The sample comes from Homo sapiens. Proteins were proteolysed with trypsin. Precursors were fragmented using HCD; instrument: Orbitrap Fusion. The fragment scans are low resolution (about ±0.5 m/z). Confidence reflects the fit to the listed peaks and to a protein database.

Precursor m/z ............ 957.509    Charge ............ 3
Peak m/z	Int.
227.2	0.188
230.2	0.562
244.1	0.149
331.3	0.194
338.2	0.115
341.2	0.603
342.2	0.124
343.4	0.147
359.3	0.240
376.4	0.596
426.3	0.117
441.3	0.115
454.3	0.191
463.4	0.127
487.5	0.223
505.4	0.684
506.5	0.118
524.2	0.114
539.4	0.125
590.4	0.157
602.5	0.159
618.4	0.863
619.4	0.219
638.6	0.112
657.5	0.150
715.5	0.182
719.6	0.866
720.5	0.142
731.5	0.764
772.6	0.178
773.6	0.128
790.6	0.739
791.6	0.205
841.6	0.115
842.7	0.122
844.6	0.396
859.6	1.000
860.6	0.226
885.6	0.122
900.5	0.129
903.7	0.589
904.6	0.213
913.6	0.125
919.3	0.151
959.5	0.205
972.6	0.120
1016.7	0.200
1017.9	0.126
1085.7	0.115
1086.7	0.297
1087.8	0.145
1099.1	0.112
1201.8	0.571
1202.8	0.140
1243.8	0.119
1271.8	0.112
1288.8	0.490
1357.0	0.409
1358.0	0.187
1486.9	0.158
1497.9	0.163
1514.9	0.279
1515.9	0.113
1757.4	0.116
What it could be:
1. [+229.1629]-EQMIQVQDSPEPDQLLATLEK[+229.1629] (confidence 99%)
Modifications: a TMT 6/10/11-plex tag on the N-terminus and a TMT 6/10/11-plex tag on K21
Formula: C119[13C]8H210N28[15N]2O42S
Share of listed intensity explained: 67%
Protein match: Serine/threonine-protein phosphatase 6 regulatory subunit 1 (PPP6R1, Q9UPN7)
Organism: Homo sapiens
What each peak is:
331.3  a1+
359.3  b1+
376.4  y1+
487.5  b2+ or y2-H2O+
505.4  y2+
506.5  y2+ isotope
590.4  a3+
618.4  b3+
619.4  b3+ isotope
719.6  y4+
720.5  y4+ isotope
731.5  b4+
772.6  y5-H2O+
790.6  y5+
791.6  y5+ isotope
841.6  b5-H2O+
859.6  b5+
860.6  b5+ isotope
885.6  y6-H2O+
903.7  y6+
904.6  y6+ isotope
919.3  b14-H2O++
1016.7  y7+
1086.7  b7+
1087.8  b7+ isotope
1201.8  b8+
1202.8  b8+ isotope
1288.8  b9+
1357.0  y10+
1358.0  y10+ isotope
1514.9  b11+
1515.9  b11+ isotope